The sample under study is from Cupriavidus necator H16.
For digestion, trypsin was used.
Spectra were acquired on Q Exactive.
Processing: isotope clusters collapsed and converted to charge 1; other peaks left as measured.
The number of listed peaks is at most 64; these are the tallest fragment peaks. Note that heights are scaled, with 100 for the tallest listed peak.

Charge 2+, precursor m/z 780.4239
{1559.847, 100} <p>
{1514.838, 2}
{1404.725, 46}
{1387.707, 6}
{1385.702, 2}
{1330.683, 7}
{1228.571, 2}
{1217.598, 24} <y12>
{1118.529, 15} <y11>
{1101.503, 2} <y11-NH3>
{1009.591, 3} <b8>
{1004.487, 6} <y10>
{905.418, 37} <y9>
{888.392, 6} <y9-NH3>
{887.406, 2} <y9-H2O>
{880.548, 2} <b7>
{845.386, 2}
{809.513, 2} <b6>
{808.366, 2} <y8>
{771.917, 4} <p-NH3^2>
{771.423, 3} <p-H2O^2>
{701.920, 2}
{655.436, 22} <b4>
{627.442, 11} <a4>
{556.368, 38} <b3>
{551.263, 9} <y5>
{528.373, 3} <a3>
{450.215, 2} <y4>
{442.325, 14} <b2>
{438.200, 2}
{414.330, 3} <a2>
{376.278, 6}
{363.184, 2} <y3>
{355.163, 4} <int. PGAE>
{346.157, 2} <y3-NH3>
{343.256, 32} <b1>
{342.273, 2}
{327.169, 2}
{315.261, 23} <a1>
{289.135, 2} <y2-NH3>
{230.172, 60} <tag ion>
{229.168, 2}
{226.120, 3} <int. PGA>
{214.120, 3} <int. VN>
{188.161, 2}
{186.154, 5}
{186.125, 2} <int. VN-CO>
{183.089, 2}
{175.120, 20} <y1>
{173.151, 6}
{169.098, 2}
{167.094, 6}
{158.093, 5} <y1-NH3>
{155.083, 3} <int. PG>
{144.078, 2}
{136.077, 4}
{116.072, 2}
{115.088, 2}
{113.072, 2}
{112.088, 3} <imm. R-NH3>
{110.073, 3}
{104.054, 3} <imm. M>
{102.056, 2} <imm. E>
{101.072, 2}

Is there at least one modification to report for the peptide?
Yes, it is modified: a TMT 6/10/11-plex tag on the N-terminus.

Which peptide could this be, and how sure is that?
(tmt)-IVNVPGAETSGMR
Posterior probability: 99%

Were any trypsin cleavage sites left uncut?
None present.

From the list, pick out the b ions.
b1, b2, b3, b4, b6, b7 and b8.

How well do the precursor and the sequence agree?
Using the theoretical m/z of 780.4243, one obtains an error of -0.5 ppm.